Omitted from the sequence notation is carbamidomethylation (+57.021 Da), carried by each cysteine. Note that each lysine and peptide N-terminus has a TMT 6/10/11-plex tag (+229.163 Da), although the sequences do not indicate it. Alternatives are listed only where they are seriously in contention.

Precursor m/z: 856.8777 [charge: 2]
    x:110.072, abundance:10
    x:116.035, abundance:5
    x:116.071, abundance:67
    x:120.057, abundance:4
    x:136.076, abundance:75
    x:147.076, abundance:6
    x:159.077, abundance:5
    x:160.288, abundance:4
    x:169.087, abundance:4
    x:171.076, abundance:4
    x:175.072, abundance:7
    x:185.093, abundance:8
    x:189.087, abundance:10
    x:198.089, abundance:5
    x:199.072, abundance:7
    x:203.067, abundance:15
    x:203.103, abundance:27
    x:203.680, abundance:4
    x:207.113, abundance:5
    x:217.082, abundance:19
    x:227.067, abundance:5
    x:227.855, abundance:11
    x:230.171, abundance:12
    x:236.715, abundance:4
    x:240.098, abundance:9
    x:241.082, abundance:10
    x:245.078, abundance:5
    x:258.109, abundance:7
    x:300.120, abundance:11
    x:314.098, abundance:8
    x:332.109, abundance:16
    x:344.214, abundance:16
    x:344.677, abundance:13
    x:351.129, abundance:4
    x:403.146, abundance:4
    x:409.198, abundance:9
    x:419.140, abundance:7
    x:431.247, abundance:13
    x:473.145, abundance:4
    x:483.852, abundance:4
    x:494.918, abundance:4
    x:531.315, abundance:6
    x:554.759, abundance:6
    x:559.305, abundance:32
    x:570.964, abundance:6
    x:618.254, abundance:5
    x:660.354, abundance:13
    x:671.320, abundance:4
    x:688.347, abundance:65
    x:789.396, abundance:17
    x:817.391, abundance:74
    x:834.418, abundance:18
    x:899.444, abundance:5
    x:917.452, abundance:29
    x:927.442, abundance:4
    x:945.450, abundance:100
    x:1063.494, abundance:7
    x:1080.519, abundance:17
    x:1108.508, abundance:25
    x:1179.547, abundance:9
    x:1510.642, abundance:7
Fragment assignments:
945.450  b6
136.076  imm(Y)
817.391  b5
116.071  y1
688.347  b4
559.305  b3
917.452  a6
203.103  y2
1108.508  b7
217.082  SE internal
1080.519  a7
789.396  a5
344.214  b1
332.109  SED internal
203.067  DS internal
431.247  b2
660.354  a4
230.171  cleaved tag
300.120  y3-H2O
189.087  SE-CO internal
240.098  QE-H2O internal
1179.547  b8
185.093  y2-H2O
314.098  SED-H2O internal
258.109  QE internal
199.072  SE-H2O internal
175.072  DS-CO internal
419.140  SEDS internal
1510.642  b11
531.315  a3
227.067  ED-H2O internal
245.078  ED internal
159.077  AS internal
927.442  b6-H2O
671.320  b4-NH3
403.146  ASED internal
Sequences that fit:
1. NSQEEQYASEDSP - 99%
Precursor error: +1.9 ppm
Cleavages seen: 10 of 12
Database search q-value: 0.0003
Protein's organism: Drosophila melanogaster
Precursor neutral mass: 1711.741 Da
Order not shown by the fragments: S9-D11

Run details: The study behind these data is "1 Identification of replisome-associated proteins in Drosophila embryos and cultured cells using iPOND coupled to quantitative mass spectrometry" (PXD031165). Origin (species): Drosophila melanogaster. Conditions of this sample: extract: iPOND streptavidin pull-down of EdU-labelled nascent chromatin; multiplexed conditions: EdU pulse and thymidine chase replicates. Enzyme: trypsin. The experiment used HCD for fragmentation.